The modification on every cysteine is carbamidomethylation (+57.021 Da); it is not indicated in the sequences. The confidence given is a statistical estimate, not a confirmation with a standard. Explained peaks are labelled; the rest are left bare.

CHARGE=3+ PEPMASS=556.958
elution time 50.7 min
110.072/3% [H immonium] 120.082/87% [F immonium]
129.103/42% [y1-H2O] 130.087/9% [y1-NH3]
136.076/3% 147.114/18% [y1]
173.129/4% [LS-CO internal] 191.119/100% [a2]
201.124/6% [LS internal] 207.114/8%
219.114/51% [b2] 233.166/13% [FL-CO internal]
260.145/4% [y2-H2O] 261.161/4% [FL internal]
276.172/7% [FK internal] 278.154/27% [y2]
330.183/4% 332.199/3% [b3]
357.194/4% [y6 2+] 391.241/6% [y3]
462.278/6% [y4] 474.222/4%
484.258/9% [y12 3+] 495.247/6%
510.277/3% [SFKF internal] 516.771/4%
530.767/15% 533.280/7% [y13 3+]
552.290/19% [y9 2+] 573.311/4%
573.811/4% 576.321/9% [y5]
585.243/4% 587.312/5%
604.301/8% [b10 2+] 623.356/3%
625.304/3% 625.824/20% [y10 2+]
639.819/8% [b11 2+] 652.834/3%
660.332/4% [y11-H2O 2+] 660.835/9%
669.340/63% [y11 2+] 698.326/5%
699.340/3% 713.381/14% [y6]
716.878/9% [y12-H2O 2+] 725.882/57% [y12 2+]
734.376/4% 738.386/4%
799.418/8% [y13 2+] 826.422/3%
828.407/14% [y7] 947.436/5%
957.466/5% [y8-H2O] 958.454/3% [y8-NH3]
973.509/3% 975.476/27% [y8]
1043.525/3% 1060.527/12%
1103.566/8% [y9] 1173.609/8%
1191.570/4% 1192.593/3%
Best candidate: AFLSFKFDHNAIMK (confidence 99%)
PTMs: none | Elemental formula: C79H117N19O19S | Matched intensity: 84% | Bonds covered: 13 of 13 | From protein: m7GpppN-mRNA hydrolase (DCP2, Q8IU60) | Location: 403-416 | Observed mass: 1667.852 Da | Stretches of unproven order: none

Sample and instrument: Sample origin: Homo sapiens. Peptides were generated by digestion with trypsin. Fragment ions were generated by HCD.